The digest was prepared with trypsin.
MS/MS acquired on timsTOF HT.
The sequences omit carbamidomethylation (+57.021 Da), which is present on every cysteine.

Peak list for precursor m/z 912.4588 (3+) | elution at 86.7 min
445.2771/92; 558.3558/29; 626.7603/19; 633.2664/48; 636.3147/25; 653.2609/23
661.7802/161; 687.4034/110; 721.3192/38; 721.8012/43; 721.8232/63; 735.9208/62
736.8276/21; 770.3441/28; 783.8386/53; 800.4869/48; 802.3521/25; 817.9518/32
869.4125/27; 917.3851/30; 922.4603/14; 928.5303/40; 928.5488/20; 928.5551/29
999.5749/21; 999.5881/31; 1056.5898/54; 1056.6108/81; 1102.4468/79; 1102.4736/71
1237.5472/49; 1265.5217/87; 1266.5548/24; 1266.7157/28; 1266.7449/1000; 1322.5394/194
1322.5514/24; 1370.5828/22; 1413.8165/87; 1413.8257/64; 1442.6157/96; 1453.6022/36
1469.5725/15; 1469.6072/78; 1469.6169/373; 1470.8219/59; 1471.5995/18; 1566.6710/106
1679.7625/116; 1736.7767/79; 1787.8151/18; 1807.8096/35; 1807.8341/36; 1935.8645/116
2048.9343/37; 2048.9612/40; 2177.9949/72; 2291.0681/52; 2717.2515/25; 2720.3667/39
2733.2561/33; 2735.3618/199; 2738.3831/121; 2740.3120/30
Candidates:
1. MAYHDLADNAYGFPLGAQIEIGQLK	confident, 99%
Mods: none; Theoretical neutral mass: 2734.3425 Da; Precursor mass error: +4.4 ppm; Intensity explained: 69%; Bond coverage: 14 of 24; Residues whose order the peaks leave open: M1-A7, N9-A10, G22-K25
Assignments: 445.2771 (y(4)) | 558.3558 (y(5)) | 687.4034 (y(6)) | 800.4869 (y(7)) | 928.5488 (y(8)) | 999.5881 (y(9)) | 1056.6108 (y(10)) | 1266.7449 (y(12)) | 1413.8165 (y(13)) | 1470.8219 (y(14)) | 735.9208 (y(14)^2+) | 802.3521 (b(7)) | 917.3851 (b(8)) | 1102.4736 (b(10)) | 1265.5217 (b(11)) | 633.2664 (b(11)^2+) | 1322.5514 (b(12)) | 661.7802 (b(12)^2+) | 1469.6169 (b(13)) | 1566.6710 (b(14)) | 783.8386 (b(14)^2+) | 1679.7625 (b(15)) | 1736.7767 (b(16)) | 1807.8096 (b(17)) | 1935.8645 (b(18)) | 2048.9612 (b(19)) | 2177.9949 (b(20)) | 2291.0681 (b(21)) | 653.2609 (b(12)-17^2+) | 2735.3618 (parent)